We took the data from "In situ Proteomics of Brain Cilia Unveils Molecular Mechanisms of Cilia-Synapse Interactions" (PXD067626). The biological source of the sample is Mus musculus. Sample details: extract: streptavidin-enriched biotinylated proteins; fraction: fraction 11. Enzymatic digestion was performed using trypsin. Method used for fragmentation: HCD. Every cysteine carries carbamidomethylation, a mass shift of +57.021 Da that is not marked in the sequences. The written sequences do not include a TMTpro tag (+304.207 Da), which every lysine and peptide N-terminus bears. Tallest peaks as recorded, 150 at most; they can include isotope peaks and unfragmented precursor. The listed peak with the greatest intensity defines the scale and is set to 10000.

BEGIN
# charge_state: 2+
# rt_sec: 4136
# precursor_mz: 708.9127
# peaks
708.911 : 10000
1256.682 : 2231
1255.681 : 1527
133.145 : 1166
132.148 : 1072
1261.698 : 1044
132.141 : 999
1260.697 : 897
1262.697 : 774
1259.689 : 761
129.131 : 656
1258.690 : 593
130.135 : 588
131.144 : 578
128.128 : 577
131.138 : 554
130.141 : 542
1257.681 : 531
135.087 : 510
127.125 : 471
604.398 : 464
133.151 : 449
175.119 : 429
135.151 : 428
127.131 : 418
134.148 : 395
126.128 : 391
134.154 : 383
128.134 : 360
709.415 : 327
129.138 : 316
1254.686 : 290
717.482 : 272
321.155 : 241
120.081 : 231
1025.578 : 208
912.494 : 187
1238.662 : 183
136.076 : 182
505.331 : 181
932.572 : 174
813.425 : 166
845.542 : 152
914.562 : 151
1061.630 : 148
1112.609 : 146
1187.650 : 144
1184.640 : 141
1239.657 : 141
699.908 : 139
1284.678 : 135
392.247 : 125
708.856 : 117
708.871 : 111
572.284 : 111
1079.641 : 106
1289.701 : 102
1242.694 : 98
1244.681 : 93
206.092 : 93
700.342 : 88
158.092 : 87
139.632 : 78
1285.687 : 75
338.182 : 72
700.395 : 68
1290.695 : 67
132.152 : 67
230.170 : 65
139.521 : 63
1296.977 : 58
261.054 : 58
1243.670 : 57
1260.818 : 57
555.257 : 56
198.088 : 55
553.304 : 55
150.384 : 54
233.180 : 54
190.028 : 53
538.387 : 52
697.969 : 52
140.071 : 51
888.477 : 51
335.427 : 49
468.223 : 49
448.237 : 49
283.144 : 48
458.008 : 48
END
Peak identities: y1 175.119, y2 338.182, y4 572.284, y5 700.342, y6 813.425, y7 912.494, y8 1025.578, b1 392.247, b2 505.331, b3 604.398, b4 717.482, b5 845.542, b6 932.572, b7 1079.641, b8 1242.694, y1-NH3 158.092, y2-NH3 321.155, y3-NH3 468.223, y4-NH3 555.257, y7-NH3^2 448.237, b6-H2O 914.562, b7-H2O 1061.630, precursor-H2O^2 699.908, precursor-NH3^2 700.395, precursor^2 708.911, imm F 120.081, imm Y 136.076, tag reporter 126.128, tag reporter 127.125, tag reporter 127.131, tag reporter 128.128, tag reporter 128.134, tag reporter 129.131, tag reporter 129.138, tag reporter 130.135, tag reporter 130.141, tag reporter 131.138, tag reporter 131.144, tag reporter 132.141, tag reporter 132.148, tag reporter 132.152, tag reporter 133.145, tag reporter 133.151, tag reporter 134.148, tag reporter 134.154, tag reporter 135.151, precursor^2 iso1 709.415
Proposed peptide: SIVLQSFYR
Confidence: high, 99%
Mods: only the fixed ones; Calculated mass: 1415.8097 Da; Precursor error: +0.8 ppm; Intensity explained: 68%; Bond coverage: 8 of 8; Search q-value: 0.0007; Protein: Protein phosphatase 1L (Ppm1l, Q8BHN0); Species: Mus musculus; Measured neutral mass: 1415.811 Da; Order not fixed by the main ion series: none